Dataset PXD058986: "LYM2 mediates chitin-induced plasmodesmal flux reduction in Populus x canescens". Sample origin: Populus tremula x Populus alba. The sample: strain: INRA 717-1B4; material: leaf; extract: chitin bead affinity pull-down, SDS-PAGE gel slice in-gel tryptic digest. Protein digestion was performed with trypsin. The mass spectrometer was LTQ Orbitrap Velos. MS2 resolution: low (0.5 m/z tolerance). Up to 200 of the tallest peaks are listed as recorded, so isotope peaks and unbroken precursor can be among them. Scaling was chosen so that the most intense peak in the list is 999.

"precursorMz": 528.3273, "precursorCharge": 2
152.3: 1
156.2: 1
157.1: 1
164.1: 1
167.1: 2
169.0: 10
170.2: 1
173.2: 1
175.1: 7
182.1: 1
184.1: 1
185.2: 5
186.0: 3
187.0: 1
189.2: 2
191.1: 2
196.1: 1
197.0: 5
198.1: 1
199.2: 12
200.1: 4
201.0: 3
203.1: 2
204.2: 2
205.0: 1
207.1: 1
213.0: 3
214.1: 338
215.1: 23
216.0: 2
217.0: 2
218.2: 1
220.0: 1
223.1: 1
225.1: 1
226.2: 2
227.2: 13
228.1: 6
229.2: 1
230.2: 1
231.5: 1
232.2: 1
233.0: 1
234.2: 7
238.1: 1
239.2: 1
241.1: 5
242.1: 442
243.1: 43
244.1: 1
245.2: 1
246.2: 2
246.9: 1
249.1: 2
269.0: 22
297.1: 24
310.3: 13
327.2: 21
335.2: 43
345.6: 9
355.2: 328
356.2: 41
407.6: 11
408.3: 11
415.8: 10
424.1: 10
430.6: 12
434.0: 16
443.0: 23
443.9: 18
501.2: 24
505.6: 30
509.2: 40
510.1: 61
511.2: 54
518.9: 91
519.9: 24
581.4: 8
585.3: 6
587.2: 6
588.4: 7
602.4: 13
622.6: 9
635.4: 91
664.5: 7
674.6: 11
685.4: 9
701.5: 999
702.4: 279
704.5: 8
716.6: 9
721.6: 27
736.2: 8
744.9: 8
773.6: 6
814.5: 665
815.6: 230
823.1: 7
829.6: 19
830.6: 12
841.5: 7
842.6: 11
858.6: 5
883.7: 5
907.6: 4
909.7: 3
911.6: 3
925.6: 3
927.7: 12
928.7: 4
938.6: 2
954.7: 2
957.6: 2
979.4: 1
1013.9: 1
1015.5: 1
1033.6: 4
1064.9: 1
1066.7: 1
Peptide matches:
1. (+57.02)-ALLPVAVTSK (prob. 0.75)
2. anything else (prob. 0.25)
Labelled peaks: 335.2 y3 | 701.5 y7 | 814.5 y8 | 242.1 b2 | 355.2 b3 | 721.6 b7 | 214.1 a2 | 327.2 a3 | 518.9 prec-H2O++ | 356.2 b3 isotope | 702.4 y7 isotope | 815.6 y8 isotope